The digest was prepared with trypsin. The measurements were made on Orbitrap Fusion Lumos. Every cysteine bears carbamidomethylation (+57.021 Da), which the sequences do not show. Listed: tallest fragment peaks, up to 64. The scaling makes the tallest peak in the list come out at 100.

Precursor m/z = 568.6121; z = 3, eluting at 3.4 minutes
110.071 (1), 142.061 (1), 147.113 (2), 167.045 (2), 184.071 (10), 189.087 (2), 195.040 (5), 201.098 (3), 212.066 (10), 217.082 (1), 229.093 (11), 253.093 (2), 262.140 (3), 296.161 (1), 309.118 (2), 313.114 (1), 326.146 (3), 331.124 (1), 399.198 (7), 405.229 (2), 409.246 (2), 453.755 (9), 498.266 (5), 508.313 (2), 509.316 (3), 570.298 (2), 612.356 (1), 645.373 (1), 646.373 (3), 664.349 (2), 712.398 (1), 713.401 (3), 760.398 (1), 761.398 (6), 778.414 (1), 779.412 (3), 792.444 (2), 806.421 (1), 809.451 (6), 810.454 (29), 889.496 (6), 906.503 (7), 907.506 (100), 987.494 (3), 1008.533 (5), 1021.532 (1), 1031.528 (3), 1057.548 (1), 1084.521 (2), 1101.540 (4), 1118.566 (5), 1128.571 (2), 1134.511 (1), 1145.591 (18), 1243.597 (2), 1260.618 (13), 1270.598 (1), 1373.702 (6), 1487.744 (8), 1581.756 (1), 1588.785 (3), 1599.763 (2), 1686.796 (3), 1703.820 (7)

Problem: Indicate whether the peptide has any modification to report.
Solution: Modifications to report: none.

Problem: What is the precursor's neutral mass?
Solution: Neutral mass: 1702.814 Da; formula: (m/z − 1.00728) × 3.

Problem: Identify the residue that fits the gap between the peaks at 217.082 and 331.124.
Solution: Measured gap 114.042 versus residue mass 114.043: a match to asparagine (N).

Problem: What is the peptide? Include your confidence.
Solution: {"DTNIDHGQPRPPSNR": "99%"}

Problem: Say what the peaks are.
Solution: {"1145.59": "y(10)", "1260.62": "y(11)", "1487.74": "y(13)", "1703.82": "precursor", "1373.70": "y(12)", "1008.53": "y(9)", "1588.79": "y(14)", "570.30": "y(5)", "1243.60": "y(11)-NH3", "189.09": "a(2)", "1128.57": "y(10)-NH3", "331.12": "b(3)", "806.42": "y(7)-NH3", "110.07": "immonium H", "217.08": "b(2)", "313.11": "b(3)-H2O"}
Likely also present: NNPPTIVHDK (2+, m/z 567.80): y(1) 147.11, b(2) 229.09, y(2) 262.14, b(3) 326.15, y(3) 399.20, y(4) 498.27, y(6) 712.40, y(7) 809.45, y(8) 906.50